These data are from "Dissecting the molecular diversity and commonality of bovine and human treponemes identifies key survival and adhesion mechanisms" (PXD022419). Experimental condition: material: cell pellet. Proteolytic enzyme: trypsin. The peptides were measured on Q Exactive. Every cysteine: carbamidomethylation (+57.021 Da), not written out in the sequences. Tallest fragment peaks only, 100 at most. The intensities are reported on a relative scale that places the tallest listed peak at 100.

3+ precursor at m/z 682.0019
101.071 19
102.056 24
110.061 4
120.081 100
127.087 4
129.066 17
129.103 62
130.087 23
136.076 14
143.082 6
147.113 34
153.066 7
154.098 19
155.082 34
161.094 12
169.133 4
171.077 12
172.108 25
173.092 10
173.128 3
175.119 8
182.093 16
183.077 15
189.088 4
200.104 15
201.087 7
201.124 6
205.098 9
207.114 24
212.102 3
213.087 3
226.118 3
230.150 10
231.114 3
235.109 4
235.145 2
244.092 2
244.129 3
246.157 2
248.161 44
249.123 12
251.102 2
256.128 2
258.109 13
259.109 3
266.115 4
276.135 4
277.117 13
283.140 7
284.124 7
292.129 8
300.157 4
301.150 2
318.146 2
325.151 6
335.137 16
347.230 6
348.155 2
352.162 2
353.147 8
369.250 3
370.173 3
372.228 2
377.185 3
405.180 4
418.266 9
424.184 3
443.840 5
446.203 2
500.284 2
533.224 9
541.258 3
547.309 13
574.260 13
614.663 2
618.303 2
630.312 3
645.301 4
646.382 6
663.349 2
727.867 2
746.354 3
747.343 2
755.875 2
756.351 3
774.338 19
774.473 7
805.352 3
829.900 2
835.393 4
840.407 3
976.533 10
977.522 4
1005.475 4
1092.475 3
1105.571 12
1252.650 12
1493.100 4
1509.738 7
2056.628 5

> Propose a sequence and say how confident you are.
QATSFGAEFESDKVEAVTK
Reliability: 0.99

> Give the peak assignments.
mz,ion
120.081,Imm-F
129.103,y1-H2O+
248.161,y2+
147.113,y1+
155.082,int(AT-H2O)
172.108,a2+
102.056,Imm-E
207.114,int(SF-CO)
130.087,y1-NH3+
774.338,b8-H2O+
101.071,a1+
129.066,int(GA)
182.093,b2-H2O+
200.104,b2+
183.077,b2-NH3+
258.109,int(GAE)
277.117,int(EF)
547.309,y5+
574.260,b6-H2O+
161.094,int(TS-CO)
249.123,int(EF-CO)
1105.571,y10+
1252.650,y11+
171.077,int(TS-H2O)
976.533,y9+
173.092,int(AT)
230.150,y2-H2O+
418.266,y4+
205.098,int(FG)
292.129,int(SFG)
201.087,int(AE)
1509.738,y14+
283.140,b3-H2O+
284.124,b3-NH3+
774.473,y7+
201.124,y4-NH3++
646.382,y6+
347.230,y3+
276.135,int(FGA)
235.109,int(SF)
300.157,int(VEA)
405.180,int(FGAE)
645.301,b7-H2O+
189.088,int(TS)
370.173,b4-H2O+
244.129,int(DK)
259.109,int(EF-H2O)
805.352,b15-NH3++
301.150,b3+
348.155,int(AEF)

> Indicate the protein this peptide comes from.
Thioredoxin reductase (HMPREF9195_00376, A0AA87NSJ0, Treponema medium), residues 94 to 112.